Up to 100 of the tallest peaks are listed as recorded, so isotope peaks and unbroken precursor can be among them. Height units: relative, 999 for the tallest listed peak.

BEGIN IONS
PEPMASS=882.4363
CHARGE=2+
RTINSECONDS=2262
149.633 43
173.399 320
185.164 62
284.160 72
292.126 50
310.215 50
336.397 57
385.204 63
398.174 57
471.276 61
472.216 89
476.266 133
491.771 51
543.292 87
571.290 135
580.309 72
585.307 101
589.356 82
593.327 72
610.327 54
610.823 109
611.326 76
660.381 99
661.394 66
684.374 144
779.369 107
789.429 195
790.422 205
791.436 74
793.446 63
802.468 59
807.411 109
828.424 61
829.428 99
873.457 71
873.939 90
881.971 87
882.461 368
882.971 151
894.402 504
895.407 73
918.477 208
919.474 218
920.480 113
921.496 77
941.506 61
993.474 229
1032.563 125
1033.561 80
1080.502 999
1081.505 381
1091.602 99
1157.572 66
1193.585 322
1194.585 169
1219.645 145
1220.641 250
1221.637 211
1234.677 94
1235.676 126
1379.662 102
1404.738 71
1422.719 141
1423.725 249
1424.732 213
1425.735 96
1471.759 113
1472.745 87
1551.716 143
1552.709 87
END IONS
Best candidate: VLGDWISVN(deam)GEVMTSR
Estimated confidence: 90%
PTMs: deamidation on N9
Formula: C76H122N20O26S
Precursor mass error: +1.2 ppm
Intensity explained: 36%
Protein's organism: Ferrimicrobium acidiphilum
Peak annotations: 1080.502 y10 | 894.402 y8 | 1081.505 y10 iso1 | 1193.585 y11 | 993.474 y9 | 1194.585 y11 iso1 | 684.374 b6 | 1551.716 y14 | 571.290 b5 | 779.369 y7 | 1379.662 y12 | 543.292 a5 | 1552.709 y14 iso1 | 895.407 y8 iso1 | 185.164 a2

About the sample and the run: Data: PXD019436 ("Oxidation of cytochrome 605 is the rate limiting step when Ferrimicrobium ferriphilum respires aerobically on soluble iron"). Organism of origin: Ferrimicrobium acidiphilum DSM 19497. Digestion of the proteins employed trypsin. The mass spectrometer used was Orbitrap Fusion, with HCD as the fragmentation method.